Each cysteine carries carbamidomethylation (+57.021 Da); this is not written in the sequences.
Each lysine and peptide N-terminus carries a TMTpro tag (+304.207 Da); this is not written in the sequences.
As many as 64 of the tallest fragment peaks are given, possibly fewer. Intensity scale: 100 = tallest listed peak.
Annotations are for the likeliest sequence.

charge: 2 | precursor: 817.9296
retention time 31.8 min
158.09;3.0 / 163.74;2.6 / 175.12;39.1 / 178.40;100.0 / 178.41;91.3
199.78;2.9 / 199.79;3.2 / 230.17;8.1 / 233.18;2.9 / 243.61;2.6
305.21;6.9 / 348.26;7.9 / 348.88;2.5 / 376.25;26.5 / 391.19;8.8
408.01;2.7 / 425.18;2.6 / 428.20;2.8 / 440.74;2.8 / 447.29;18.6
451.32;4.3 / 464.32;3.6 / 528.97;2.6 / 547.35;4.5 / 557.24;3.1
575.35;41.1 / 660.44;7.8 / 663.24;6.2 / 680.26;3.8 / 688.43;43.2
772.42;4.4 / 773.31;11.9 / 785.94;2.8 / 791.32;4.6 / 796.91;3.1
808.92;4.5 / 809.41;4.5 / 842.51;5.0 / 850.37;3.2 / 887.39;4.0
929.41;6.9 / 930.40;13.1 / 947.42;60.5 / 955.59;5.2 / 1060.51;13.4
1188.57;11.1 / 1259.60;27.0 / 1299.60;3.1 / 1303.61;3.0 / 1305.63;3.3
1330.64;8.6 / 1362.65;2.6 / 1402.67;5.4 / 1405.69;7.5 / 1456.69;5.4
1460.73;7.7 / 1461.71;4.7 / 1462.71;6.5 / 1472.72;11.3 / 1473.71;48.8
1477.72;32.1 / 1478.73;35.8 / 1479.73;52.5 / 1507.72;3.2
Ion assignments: 158.09 = y_1-NH3, 175.12 = y_1, 305.21 = whole tag, 348.26 = a_1, 376.25 = b_1, 391.19 = y_3, 428.20 = int(PGLC), 447.29 = b_2, 547.35 = a_3, 557.24 = int(PGLCE), 575.35 = b_3, 660.44 = a_4, 663.24 = y_5-NH3, 680.26 = y_5, 688.43 = b_4, 808.92 = parent-H2O++, 809.41 = parent-NH3++, 842.51 = b_6, 850.37 = y_7, 929.41 = y_8-H2O, 930.40 = y_8-NH3, 947.42 = y_8, 955.59 = b_7, 1060.51 = y_9, 1188.57 = y_10, 1259.60 = y_11, 1460.73 = b_11
Potential peptides: {"AAQLPGLCETDR": 0.99}
Elemental formula: C62[13C]7H116N18[15N]2O23S
Calculated mass: 1633.8418 Da
Precursor mass error: +1.7 ppm
Intensity explained: 44%
Protein: Nuclear receptor coactivator 1 (NCOA1, Q15788)
Protein positions: 824-835
Taxon: Homo sapiens
Observed mass: 1633.845 Da

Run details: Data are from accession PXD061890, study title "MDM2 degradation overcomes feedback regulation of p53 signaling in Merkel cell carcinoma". Biological source: Homo sapiens. The digesting enzyme was trypsin. Acquisition details: instrument Orbitrap Fusion Lumos, fragmentation HCD.